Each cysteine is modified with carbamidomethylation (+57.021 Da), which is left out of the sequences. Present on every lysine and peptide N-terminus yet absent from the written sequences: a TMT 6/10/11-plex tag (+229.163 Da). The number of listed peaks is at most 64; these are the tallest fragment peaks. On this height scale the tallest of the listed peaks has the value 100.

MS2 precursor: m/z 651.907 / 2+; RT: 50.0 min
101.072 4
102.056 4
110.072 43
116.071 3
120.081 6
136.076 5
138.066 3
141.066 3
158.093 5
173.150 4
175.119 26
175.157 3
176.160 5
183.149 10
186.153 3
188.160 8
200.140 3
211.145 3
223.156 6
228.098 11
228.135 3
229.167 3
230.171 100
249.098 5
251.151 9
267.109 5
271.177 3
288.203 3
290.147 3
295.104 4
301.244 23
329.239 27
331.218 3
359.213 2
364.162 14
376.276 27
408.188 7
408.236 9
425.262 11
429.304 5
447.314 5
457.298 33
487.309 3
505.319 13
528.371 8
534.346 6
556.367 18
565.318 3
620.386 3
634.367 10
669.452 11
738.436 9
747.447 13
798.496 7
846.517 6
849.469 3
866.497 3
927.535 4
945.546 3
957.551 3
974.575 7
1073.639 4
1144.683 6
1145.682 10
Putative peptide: VQVLEEK, 99%
Formula: C53[13C]8H105N11[15N]2O17 | Bond coverage: 6 of 6 | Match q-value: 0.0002 | Source protein: EMILIN-2 (Emilin2, Q8K482) | Location: 187-193 | Precursor neutral mass: 1301.799 Da
What each peak is:
101.072 4 imm(Q)
102.056 4 imm(E)
110.072 43 ?
116.071 3 ?
120.081 6 ?
136.076 5 ?
138.066 3 ?
141.066 3 ?
158.093 5 ?
173.150 4 ?
175.119 26 ?
175.157 3 ?
176.160 5 ?
183.149 10 ?
186.153 3 ?
188.160 8 ?
200.140 3 ?
211.145 3 ?
223.156 6 ?
228.098 11 ?
228.135 3 ?
229.167 3 ?
230.171 100 whole tag
249.098 5 ?
251.151 9 ?
267.109 5 ?
271.177 3 ?
288.203 3 ?
290.147 3 ?
295.104 4 ?
301.244 23 a1
329.239 27 b1
331.218 3 ?
359.213 2 ?
364.162 14 ?
376.276 27 y1
408.188 7 ?
408.236 9 ?
425.262 11 ?
429.304 5 a2
447.314 5 ?
457.298 33 b2
487.309 3 y2-H2O
505.319 13 y2
528.371 8 a3
534.346 6 ?
556.367 18 b3
565.318 3 ?
620.386 3 ?
634.367 10 y3
669.452 11 b4
738.436 9 ?
747.447 13 y4
798.496 7 b5
846.517 6 y5
849.469 3 ?
866.497 3 ?
927.535 4 b6
945.546 3 ?
957.551 3 y6-NH3
974.575 7 y6
1073.639 4 ?
1144.683 6 ?
1145.682 10 ?

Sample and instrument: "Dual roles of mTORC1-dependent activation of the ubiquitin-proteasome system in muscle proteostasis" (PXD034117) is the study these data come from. Material from Mus musculus was analysed. The digesting enzyme was trypsin. Mass spectrometer used: Q Exactive HF.